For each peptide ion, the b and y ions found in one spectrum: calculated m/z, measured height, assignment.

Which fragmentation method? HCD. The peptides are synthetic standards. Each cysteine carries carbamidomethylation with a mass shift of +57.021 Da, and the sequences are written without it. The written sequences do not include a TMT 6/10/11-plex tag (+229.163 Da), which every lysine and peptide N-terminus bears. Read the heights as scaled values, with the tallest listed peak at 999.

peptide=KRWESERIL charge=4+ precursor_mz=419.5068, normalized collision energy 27
132.102/596 [y1]; 245.186/115 [y2]; 248.515/519 [b2³⁺]
294.218/77 [b1²⁺]; 309.184/58 [y5²⁺]; 310.541/77 [b3³⁺]
353.555/999 [b4³⁺]; 372.268/307 [b2²⁺]; 382.566/192 [b5³⁺]
425.580/596 [b6³⁺]; 466.745/38 [y7²⁺]; 477.614/327 [b7³⁺]
530.330/288 [y4]; 617.362/807 [y5]; 637.867/38 [b6²⁺]
746.404/77 [y6]; 932.484/58 [y7]

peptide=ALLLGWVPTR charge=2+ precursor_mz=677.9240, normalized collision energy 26
175.119/310 [y1]; 301.207/450 [b1]; 373.219/400 [y3]
414.291/460 [b2]; 472.288/140 [y4]; 527.375/619 [b3]
640.460/679 [b4]; 658.367/140 [y5]; 697.481/220 [b5]
715.389/739 [y6]; 828.473/470 [y7]; 883.560/360 [b6]
941.557/450 [y8]; 982.629/999 [b7]; 1054.641/480 [y9]
1180.729/190 [b9]

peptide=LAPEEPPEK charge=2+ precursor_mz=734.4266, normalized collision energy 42
343.254/999 [b1]; 350.216/70 [y4²⁺]; 376.276/380 [y1]
414.291/629 [b2]; 505.318/70 [y2]; 511.344/20 [b3]
602.371/410 [y3]; 640.387/170 [b4]; 699.424/899 [y4]
769.429/140 [b5]; 828.466/40 [y5]; 866.482/20 [b6]
957.509/20 [y6]; 1054.562/100 [y7]; 1125.599/30 [y8]

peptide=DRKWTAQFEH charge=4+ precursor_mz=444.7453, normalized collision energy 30
156.077/505 [y1]; 285.119/11 [y2]; 345.197/11 [b1]
406.245/34 [b6³⁺]; 432.188/23 [y3]; 448.931/310 [b7³⁺]
497.954/207 [b8³⁺]; 540.968/999 [b9³⁺]; 608.864/23 [b6²⁺]
631.283/11 [y5]; 672.893/138 [b7²⁺]; 746.427/34 [b8²⁺]

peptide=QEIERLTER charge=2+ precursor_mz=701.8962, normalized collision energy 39
175.119/999 [y1]; 304.162/40 [y2]; 358.229/220 [b1]
405.209/70 [y3]; 443.253/150 [b5²⁺]; 487.271/390 [b2]
518.293/120 [y4]; 600.355/180 [b3]; 614.840/360 [b8²⁺]
674.394/100 [y5]; 729.398/210 [b4]; 916.521/50 [y7]
1045.564/70 [y8]; 1228.673/210 [b8]